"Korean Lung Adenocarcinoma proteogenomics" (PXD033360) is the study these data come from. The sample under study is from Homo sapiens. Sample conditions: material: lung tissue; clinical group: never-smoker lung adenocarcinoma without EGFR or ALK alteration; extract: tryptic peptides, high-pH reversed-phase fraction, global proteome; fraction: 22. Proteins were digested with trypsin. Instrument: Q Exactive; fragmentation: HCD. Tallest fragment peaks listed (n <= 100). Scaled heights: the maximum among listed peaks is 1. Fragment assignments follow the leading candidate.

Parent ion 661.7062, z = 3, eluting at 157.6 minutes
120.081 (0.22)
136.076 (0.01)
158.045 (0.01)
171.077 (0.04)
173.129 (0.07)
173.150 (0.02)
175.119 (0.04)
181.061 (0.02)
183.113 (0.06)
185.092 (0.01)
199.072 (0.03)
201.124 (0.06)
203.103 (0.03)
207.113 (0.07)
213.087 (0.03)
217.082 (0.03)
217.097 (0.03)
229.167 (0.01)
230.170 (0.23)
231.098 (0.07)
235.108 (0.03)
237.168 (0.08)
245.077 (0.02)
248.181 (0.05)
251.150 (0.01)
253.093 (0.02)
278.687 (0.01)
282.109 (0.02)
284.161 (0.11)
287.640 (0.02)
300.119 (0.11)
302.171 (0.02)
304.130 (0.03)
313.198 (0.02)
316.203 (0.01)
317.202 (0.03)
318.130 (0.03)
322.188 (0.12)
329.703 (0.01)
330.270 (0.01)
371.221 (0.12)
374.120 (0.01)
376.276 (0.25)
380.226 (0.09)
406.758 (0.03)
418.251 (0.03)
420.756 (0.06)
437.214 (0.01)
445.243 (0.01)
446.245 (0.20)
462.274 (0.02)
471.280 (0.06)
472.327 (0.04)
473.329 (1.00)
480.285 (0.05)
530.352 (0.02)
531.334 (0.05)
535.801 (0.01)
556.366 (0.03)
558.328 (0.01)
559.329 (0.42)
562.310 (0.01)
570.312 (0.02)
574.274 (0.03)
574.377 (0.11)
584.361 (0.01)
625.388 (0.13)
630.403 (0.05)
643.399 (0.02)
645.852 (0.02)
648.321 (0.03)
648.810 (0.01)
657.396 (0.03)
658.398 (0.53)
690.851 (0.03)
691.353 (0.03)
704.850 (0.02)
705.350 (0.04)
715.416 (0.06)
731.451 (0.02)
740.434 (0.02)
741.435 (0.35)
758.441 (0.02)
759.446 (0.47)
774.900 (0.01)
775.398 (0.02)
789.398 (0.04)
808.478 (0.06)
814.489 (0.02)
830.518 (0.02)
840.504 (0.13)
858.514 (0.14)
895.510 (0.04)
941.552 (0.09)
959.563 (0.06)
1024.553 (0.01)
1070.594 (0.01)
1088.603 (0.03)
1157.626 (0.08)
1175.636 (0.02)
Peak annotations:
m/z 376.276: y1
m/z 473.329: y2
m/z 237.168: y2(2+)
m/z 574.377: y3
m/z 808.478: y5
m/z 895.510: y6
m/z 1024.553: y7
m/z 317.202: b1
m/z 446.245: b2
m/z 559.329: b3
m/z 658.398: b4
m/z 759.446: b5
m/z 858.514: b6
m/z 959.563: b7
m/z 1088.603: b8
m/z 1175.636: b9
m/z 556.366: y3-18
m/z 278.687: y3-18(2+)
m/z 643.399: y4-18
m/z 741.435: b5-18
m/z 840.504: b6-18
m/z 941.552: b7-18
m/z 1070.594: b8-18
m/z 1157.626: b9-18
m/z 418.251: a2
m/z 531.334: a3
m/z 630.403: a4
m/z 731.451: a5
m/z 830.518: a6
m/z 173.129: internal VT-28
m/z 183.113: internal VT-18
m/z 199.072: internal ES-18
m/z 201.124: internal VT
m/z 203.103: internal TE-28
m/z 207.113: internal SF-28
m/z 213.087: internal TE-18
m/z 217.082: internal ES
m/z 217.097: internal SF-18
m/z 231.098: internal TE
m/z 235.108: internal SF
m/z 284.161: internal TVT-18
m/z 300.119: internal TES-18
m/z 302.171: internal TVT
m/z 318.130: internal TES
m/z 120.081: Imm-F
m/z 230.170: tag ion
Proposed peptide: [TMT6plex]-SELVTVTESFSTPK[TMT6plex] [99%]
Modified residues: a TMT 6/10/11-plex tag on the N-terminus and a TMT 6/10/11-plex tag on K14 | Elemental formula: C83[13C]8H149N17[15N]2O29 | Theoretical neutral mass: 1982.0978 Da | Error: -0.5 ppm | Explained intensity: 77% | From protein: Platelet endothelial cell adhesion molecule (PECAM1, P16284) | Protein positions: 224-237 | Order taken from the database: F10-S11